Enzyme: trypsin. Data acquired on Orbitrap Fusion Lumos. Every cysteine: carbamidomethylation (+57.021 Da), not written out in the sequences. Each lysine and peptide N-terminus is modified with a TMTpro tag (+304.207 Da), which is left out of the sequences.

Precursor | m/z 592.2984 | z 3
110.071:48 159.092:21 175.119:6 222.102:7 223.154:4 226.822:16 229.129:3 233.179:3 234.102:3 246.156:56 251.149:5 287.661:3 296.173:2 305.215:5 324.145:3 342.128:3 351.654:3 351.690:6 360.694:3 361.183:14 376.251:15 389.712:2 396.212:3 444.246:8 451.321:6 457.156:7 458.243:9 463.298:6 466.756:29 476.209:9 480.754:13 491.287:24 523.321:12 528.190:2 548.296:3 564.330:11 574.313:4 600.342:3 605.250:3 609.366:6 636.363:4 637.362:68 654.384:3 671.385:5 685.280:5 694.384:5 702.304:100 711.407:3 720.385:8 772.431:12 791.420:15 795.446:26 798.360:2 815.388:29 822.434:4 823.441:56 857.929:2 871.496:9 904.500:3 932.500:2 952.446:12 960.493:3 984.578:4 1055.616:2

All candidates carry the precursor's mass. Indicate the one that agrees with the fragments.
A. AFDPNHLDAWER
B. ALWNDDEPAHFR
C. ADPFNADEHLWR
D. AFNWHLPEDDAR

AFNWHLPEDDAR, option D. Matching the b and y ions to the spectrum gives 3 for A, 3 for B, 3 for C and 15 for D.

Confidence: confident
Interpreted peaks: 702.304 = y6; 637.362 = b3; 246.156 = y2; 823.441 = b4; 110.071 = Imm-H; 815.388 = y7; 795.446 = a4; 159.092 = Imm-W; 376.251 = b1; 361.183 = y3; 480.754 = b5^2; 523.321 = b2; 952.446 = y8; 476.209 = y4; 457.156 = int PEDD; 175.119 = y1; 609.366 = a3; 685.280 = y6-NH3; 251.149 = int HL; 305.215 = intact tag; 223.154 = int HL-CO; 342.128 = int PED; 351.654 = y6^2; 605.250 = y5; 229.129 = y2-NH3; 960.493 = b5; 324.145 = int WH; 798.360 = y7-NH3; 528.190 = int PEDDA; 932.500 = a5